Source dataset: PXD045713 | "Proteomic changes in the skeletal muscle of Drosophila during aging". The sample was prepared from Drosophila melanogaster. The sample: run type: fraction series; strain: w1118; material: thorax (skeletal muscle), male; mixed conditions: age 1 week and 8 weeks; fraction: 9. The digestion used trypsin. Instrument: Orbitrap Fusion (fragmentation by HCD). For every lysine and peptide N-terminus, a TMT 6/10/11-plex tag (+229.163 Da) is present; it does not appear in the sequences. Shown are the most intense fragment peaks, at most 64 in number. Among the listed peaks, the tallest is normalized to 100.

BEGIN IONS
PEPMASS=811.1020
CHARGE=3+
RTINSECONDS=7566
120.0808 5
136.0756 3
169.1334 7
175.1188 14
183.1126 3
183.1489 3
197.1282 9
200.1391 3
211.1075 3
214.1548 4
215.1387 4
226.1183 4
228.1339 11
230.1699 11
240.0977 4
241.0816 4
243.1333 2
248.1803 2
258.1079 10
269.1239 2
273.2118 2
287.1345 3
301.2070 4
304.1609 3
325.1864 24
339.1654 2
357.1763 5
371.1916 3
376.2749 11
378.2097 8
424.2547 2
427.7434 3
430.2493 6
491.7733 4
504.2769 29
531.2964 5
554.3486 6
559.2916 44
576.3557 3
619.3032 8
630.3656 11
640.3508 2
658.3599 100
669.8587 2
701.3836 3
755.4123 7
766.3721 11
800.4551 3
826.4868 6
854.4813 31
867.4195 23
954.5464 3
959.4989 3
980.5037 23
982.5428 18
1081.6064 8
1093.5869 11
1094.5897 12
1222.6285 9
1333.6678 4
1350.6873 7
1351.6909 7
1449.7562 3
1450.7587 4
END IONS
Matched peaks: 175.12: y1 +R, 304.16: y2 +E, 504.28: y4 +SL, 619.30: y5 +D, 766.37: y6 +F, 867.42: y7 +T, 980.50: y8 +I, 1093.59: y9 +I, 1222.63: y10 +E, 1350.69: y11 +Q, 1449.76: y12 +V, 301.21: b1 +A, 430.25: b2 +E, 559.29: b3 +E, 658.36: b4 +V, 755.41: b5 +P, 854.48: b6 +V, 982.54: b7 +Q, 1081.61: b8 +V, 287.13: y2-NH3, 1333.67: y11-NH3, 640.35: b4-H2O, 273.21: a1, 531.30: a3, 630.37: a4, 826.49: a6, 954.55: a7, 169.13: internal-VP-CO, 197.13: internal-VP, 200.14: internal-VQ-CO, 215.14: internal-IT, 228.13: internal-VQ, 240.10: internal-QE-H2O, 243.13: internal-EI, 258.11: internal-QE, 325.19: internal-PVQ, 339.17: internal-VQE-H2O, 357.18: internal-VQE, 371.19: internal-QEI, 424.25: internal-VPVQ, 120.08: Imm-F, 230.17: whole tag, 1094.59: y9 13C, 1351.69: y11 13C, 1450.76: y12 13C
Match: AEEVPVQVQEIITFDSLER
Confidence: 99%
Theoretical neutral mass: 2430.2845 Da
Error: -0.1 ppm
Cleavages seen: 17 of 18
Protein: Titin (sls, Q9I7U4)
Position in protein: 7971-7989
Organism: Drosophila melanogaster
Measured neutral mass: 2430.284 Da